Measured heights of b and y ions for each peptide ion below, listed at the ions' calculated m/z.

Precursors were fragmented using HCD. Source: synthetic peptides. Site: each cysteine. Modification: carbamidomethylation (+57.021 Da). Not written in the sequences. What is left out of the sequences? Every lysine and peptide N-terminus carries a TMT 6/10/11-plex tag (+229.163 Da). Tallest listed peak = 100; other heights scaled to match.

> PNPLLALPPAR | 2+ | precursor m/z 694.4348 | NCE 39
175.119 71 y1; 246.156 3 y2; 327.223 3 b1; 343.209 10 y3; 440.262 92 y4; 441.266 100 b2; 538.319 10 b3; 553.346 17 y5; 624.383 26 y6; 651.403 45 b4;
737.467 24 y7; 764.487 51 b5; 835.524 99 b6; 850.551 7 y8; 947.604 61 y9; 948.608 85 b7; 1045.661 4 b8; 1061.647 15 y10

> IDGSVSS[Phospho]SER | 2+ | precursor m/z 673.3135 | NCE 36
175.119 100 y1; 304.162 6 y2; 343.254 21 b1; 391.194 14 y3; 458.281 49 b2; 515.303 8 b3; 602.335 50 b4; 701.403 33 b5; 788.435 4 b6

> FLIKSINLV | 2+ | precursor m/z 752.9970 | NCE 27
345.213 2 y3; 377.239 12 b1; 480.836 15 b4(2+); 490.323 9 b2; 524.352 6 b5(2+); 580.894 41 b6(2+); 603.407 10 b3; 637.915 53 b7(2+); 694.458 100 b8(2+); 902.587 13 y6;
960.665 3 b4; 1015.671 7 y7; 1128.755 8 y8

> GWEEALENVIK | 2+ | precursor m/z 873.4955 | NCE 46
287.192 72 b1; 376.276 58 y1; 473.271 37 b2; 489.360 27 y2; 588.428 8 y3; 602.314 65 b3; 702.471 8 y4; 731.356 100 b4; 802.393 69 b5; 831.514 4 y5;
915.477 23 b6; 944.598 2 y6; 1015.635 1 y7; 1044.520 22 b7; 1158.563 15 b8; 1257.631 1 b9

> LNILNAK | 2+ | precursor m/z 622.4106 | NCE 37
343.254 73 b1; 376.276 53 y1; 447.313 44 y2; 457.297 100 b2; 561.356 78 y3; 570.381 71 b3; 674.440 88 y4; 683.465 55 b4; 787.524 30 y5; 797.508 52 b5;
868.545 24 b6; 901.567 77 y6

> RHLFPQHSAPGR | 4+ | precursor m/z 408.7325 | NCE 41
165.100 16 y3(2+); 175.119 100 y1; 193.639 6 b1(2+); 232.140 8 y2; 262.169 19 b2(2+); 318.711 43 b3(2+); 329.193 67 y3; 386.271 19 b1; 392.245 72 b4(2+); 400.230 33 y4;
440.771 36 b5(2+); 487.262 55 y5; 504.801 50 b6(2+); 523.330 11 b2; 636.414 10 b3; 783.483 15 b4

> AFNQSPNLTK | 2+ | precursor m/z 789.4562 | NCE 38
301.207 100 b1; 376.276 70 y1; 448.276 39 b2; 477.323 46 y2; 562.319 37 b3; 590.407 18 y3; 690.377 45 b4; 704.450 10 y4; 777.409 31 b5; 801.503 60 y5;
888.535 17 y6; 988.505 8 b7; 1016.594 3 y7; 1202.637 3 b9

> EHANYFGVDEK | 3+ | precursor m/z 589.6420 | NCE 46
248.639 89 b2(2+); 284.158 34 b3(2+); 341.180 77 b4(2+); 359.213 62 b1; 360.210 8 y4(2+); 376.276 34 y1; 422.711 6 b5(2+); 496.272 100 b2; 505.318 36 y2; 567.309 37 b3;
620.345 31 y3; 681.352 36 b4; 719.414 5 y4; 776.435 15 y5; 844.415 3 b5; 923.504 2 y6

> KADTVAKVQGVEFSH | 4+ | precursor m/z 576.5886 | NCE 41
156.077 100 y1; 243.109 27 y2; 294.218 3 b1(2+); 329.736 2 b2(2+); 387.250 52 b3(2+); 390.177 4 y3; 437.774 12 b4(2+); 467.973 17 b7(3+); 487.308 9 b5(2+); 500.995 12 b8(3+);
522.826 9 b6(2+); 543.682 26 b9(3+); 562.689 57 b10(3+); 595.712 30 b11(3+); 638.726 33 b12(3+); 687.749 4 b13(3+); 701.455 10 b7(2+); 716.759 3 b14(3+); 750.990 8 b8(2+); 773.492 8 b3;
815.019 7 b9(2+); 843.529 10 b10(2+); 893.064 7 b11(2+); 957.585 5 b12(2+); 973.608 5 b5; 1044.645 2 b6